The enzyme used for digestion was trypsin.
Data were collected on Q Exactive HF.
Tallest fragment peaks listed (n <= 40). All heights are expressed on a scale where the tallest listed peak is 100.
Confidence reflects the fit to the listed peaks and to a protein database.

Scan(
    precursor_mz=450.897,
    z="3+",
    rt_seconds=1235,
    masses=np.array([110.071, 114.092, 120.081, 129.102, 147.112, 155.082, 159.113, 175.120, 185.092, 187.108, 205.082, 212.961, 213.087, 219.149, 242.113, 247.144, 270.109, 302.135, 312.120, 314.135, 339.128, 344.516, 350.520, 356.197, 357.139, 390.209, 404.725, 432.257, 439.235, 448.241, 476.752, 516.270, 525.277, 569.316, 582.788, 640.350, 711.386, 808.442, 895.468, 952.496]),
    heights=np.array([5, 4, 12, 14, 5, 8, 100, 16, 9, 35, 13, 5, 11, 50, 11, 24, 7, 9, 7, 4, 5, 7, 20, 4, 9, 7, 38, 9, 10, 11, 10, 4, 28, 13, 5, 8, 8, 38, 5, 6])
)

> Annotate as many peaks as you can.
imm H (110.07), int PG (155.08), a2 (159.11), y1 (175.12), int SP (185.09), b2 (187.11), int DP (213.09), int PGS (242.11), int DPG (270.11), b3 (302.14), y11^3 (350.52), y7^2 (356.20), int DPGS (357.14), y8^2 (404.73), y4 (432.26), y9-18^2 (439.24), y9^2 (448.24), y10^2 (476.75), y11-18^2 (516.27), y11^2 (525.28), y5 (569.32), y12^2 (582.79), y6 (640.35), y7 (711.39), y8 (808.44), y9 (895.47), y10 (952.50)

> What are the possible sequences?
SVDPGSPAAHSGLR
Certainty: 99%